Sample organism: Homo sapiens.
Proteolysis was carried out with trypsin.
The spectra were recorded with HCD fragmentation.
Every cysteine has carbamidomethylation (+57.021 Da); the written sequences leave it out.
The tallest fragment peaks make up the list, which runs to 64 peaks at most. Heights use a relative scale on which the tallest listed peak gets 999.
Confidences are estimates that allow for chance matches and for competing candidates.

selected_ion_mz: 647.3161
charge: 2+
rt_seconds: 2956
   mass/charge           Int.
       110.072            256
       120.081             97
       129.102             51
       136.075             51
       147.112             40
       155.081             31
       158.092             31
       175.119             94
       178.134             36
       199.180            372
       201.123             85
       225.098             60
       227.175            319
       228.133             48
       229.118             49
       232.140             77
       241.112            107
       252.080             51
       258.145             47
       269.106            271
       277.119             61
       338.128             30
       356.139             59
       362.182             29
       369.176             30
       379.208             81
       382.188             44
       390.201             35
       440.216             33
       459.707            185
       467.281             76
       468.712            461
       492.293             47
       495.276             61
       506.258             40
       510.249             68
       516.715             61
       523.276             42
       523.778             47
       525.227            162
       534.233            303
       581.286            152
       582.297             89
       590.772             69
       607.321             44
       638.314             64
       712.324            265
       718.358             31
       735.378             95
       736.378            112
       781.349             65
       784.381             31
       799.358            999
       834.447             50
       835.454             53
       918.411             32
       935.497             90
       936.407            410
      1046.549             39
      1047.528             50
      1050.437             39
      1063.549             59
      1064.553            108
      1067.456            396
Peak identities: y(7) = 799.358, y(8)^2 = 468.712, y(9) = 1067.456, a(2) = 199.180, b(2) = 227.175, y(9)^2 = 534.233, int(MH) = 269.106, y(6) = 712.324, imm. H = 110.072, y(8)-18^2 = 459.707, y(9)-18^2 = 525.227, y(5) = 581.286, int(MH-28) = 241.112, imm. F = 120.081, y(1) = 175.119, y(3) = 379.208, y(2) = 232.140, a(4) = 467.281, y(10)^2 = 590.772, y(4) = 510.249, y(7)-18 = 781.349, parent-18^2 = 638.314, b(4) = 495.276, int(HS) = 225.098, int(MHS) = 356.139, int(IMH) = 382.188, y(9)-17 = 1050.437, y(8)-18 = 918.411, y(1)-17 = 158.092, b(7) = 784.381, int(MHS-18) = 338.128, y(3)-17 = 362.182
Proposed sequence: LIMHSMAMFGR
Probability: 99%
PTMs: none; Source protein: Membrane-associated transporter protein (SLC45A2, Q9UMX9); Protein positions: 35-45; Taxon: Homo sapiens; Neutral mass: 1292.618 Da